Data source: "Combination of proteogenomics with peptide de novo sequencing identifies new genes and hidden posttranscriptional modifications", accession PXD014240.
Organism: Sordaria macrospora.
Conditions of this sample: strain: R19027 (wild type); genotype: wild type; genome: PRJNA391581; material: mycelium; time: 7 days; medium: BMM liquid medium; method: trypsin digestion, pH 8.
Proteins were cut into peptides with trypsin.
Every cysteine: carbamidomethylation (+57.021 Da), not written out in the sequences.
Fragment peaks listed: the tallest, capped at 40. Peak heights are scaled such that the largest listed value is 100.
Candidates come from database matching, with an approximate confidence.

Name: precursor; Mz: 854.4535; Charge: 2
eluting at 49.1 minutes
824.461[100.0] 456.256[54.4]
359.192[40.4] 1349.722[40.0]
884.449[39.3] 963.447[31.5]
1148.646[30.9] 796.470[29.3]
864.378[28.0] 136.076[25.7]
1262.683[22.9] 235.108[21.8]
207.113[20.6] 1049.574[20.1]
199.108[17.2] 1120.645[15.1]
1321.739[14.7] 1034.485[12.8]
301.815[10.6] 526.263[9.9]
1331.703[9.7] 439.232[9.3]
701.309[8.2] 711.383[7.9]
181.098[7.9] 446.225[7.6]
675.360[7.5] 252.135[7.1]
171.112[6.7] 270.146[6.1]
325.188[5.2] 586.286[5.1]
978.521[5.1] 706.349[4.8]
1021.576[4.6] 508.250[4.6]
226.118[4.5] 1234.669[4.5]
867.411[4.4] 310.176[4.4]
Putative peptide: RLADPTGLPGAVNSPTAA
Confidence: 90%
Theoretical neutral mass: 1706.8951 Da; Share of listed intensity explained: 72%; Protein: Calcium permease (SMACR_04124, A0A8S8ZGD2); Peptide ends: one end was not made by the enzyme; Order not shown by the fragments: R1-D4, P5-G7, P9-A11, P15-A18
Ion assignments: 824.46 = b8 | 456.26 = b4 | 359.19 = y4 | 1349.72 = b14 | 884.45 = y10 | 1148.65 = b12 | 796.47 = a8 | 1262.68 = b13 | 1049.57 = b11 | 199.11 = PT internal | 1120.65 = a12 | 526.26 = PGAVNS internal | 1331.70 = b14-H2O | 439.23 = b4-NH3 | 711.38 = b7 | 181.10 = PT-H2O internal | 446.23 = y5 | 675.36 = b14^2 | 252.14 = PTA-H2O internal | 171.11 = GL internal | 270.15 = PTA internal | 325.19 = GLPG internal | 1021.58 = a11 | 226.12 = PGA internal | 867.41 = y10-NH3